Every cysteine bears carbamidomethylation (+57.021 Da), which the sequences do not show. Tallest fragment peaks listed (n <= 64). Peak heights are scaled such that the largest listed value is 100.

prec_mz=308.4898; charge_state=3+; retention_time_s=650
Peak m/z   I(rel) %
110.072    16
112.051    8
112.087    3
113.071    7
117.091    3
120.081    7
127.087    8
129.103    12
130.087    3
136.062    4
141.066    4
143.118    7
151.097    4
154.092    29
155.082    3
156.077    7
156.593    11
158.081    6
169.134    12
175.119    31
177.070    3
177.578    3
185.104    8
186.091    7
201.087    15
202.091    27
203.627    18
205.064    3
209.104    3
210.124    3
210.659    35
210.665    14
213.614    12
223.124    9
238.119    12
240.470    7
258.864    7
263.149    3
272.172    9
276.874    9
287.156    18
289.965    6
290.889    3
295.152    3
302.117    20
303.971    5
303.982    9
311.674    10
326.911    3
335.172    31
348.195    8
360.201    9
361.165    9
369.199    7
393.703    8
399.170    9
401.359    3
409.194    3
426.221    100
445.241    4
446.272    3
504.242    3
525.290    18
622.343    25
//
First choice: M(ox)GPPVGGHR
Posterior probability: 99%
Modifications: oxidation on M1
Chemical formula: C38H62N14O11S
Explained intensity: 53%
Taxon: Mus musculus
Order not shown by the fragments: M1-G2
Peak annotations: y1 = 175.119, y2++ = 156.593, y3 = 369.199, y3++ = 185.104, y4 = 426.221, y4++ = 213.614, y5 = 525.290, y5++ = 263.149, y6 = 622.343, y6++ = 311.674, y7++ = 360.201, y7+++ = 240.470, b2 = 205.064, b3 = 302.117, b4 = 399.170, y2-NH3 = 295.152, y4-NH3 = 409.194, b2-CH4SO = 141.066, b3-CH4SO = 238.119, b4-CH4SO = 335.172, a2 = 177.070, precursor-CH4SO+++ = 287.156, int GP-CO = 127.087, int GP = 155.082, imm(H) = 110.072, imm(R-NH3) = 112.087

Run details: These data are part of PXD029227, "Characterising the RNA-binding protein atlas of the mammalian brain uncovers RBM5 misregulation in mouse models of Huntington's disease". This sample is of Mus musculus origin. Sample details: material: brain hemisphere dissociated cells; genotype: wild type (R6/2 littermate); treatment: UV cross-linked (254 nm); extract: oligo(dT) pull-down of RNA-bound peptides; method: Q Exactive HF, C18 nanoLC, DDA. Peptides were produced with trypsin as the protease. Dissociation method: HCD.